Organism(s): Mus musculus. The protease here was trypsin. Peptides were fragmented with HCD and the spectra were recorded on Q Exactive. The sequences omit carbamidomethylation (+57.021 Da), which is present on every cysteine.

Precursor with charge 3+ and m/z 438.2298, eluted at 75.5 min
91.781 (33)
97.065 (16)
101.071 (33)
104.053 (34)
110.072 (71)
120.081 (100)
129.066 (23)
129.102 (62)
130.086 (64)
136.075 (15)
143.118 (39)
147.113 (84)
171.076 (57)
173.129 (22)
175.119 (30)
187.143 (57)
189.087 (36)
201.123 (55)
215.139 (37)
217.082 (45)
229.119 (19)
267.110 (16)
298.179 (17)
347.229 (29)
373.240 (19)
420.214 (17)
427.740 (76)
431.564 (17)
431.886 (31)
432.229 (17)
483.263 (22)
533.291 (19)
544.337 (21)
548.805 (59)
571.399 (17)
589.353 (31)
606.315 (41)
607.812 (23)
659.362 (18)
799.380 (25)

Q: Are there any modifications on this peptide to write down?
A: No modifications to list.

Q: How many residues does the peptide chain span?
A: Number of residues: 11.

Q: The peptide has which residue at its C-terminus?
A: The residue is lysine (K).

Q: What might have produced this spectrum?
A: TDLEHQIESLK - very high, 99%

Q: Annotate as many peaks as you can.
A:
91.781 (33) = ?
97.065 (16) = ?
101.071 (33) = imm Q
104.053 (34) = ?
110.072 (71) = imm H
120.081 (100) = ?
129.066 (23) = ?
129.102 (62) = y1-H2O
130.086 (64) = y1-NH3
136.075 (15) = ?
143.118 (39) = ?
147.113 (84) = y1
171.076 (57) = ?
173.129 (22) = ?
175.119 (30) = ?
187.143 (57) = ?
189.087 (36) = a2
201.123 (55) = ?
215.139 (37) = ?
217.082 (45) = b2
229.119 (19) = ?
267.110 (16) = ?
298.179 (17) = ?
347.229 (29) = y3
373.240 (19) = ?
420.214 (17) = ?
427.740 (76) = y7^2+
431.564 (17) = ?
431.886 (31) = ?
432.229 (17) = prec-H2O^3+
483.263 (22) = ?
533.291 (19) = ?
544.337 (21) = ?
548.805 (59) = y9^2+
571.399 (17) = ?
589.353 (31) = y5
606.315 (41) = y10^2+
607.812 (23) = ?
659.362 (18) = ?
799.380 (25) = ?

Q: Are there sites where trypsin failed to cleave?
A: It has none.

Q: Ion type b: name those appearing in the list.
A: b2.

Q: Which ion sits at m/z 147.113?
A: The ion y1 accounts for m/z 147.113: the last residue (K), charge 1+.

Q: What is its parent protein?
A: Phakinin (Bfsp2, Q6NVD9), residues 222 to 232.